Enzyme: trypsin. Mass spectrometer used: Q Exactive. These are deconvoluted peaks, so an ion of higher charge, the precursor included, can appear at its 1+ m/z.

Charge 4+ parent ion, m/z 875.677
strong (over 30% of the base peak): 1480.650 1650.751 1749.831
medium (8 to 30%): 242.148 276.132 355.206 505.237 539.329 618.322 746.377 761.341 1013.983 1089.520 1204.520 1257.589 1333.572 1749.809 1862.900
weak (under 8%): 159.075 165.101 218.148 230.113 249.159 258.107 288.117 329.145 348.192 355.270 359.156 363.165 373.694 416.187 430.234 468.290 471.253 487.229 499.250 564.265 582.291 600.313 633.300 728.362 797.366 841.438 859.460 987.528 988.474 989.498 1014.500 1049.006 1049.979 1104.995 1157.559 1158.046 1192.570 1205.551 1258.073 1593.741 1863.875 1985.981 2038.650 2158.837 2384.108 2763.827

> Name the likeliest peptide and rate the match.
1. FQSAAIGALQEASEAYLVGLFEDTNLC[+119.0041]AIHAK [90%]

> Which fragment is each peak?
159.075 internal SA; 218.148 y2; 230.113 internal SAA; 242.148 internal LQ; 258.107 internal QE; 276.132 b2; 288.117 internal EAS; 329.145 internal QEA; 348.192 internal AYL; 355.206 y3; 359.156 internal ASEA; 363.165 b3; 416.187 b4-H2O; 468.290 y4; 487.229 b5-H2O; 505.237 b5; 539.329 y5; 600.313 b6-H2O; 618.322 b6; 728.362 b8-H2O; 746.377 b8; 761.341 y6; 797.366 y13++; 841.438 b9-H2O; 859.460 b9; 987.528 b10; 988.474 y8; 1049.006 y18++; 1089.520 y9; 1104.995 y19-NH3++; 1192.570 y21++; 1204.520 y10; 1257.589 b13-NH3; 1333.572 y11; 1480.650 y12; 1593.741 y13; 1650.751 y14; 1749.831 y15; 1862.900 y16; 2384.108 y21

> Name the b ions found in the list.
b2, b3, b5, b6, b8, b9 and b10.

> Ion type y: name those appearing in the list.
y2, y3, y4, y5, y6, y8, y9, y10, y11, y12, y13, y14, y15, y16, y18 and y21.

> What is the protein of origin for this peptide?
Histone H3.3 (H3-3A, P84243), residues 85 to 116.

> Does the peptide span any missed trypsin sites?
No missed sites.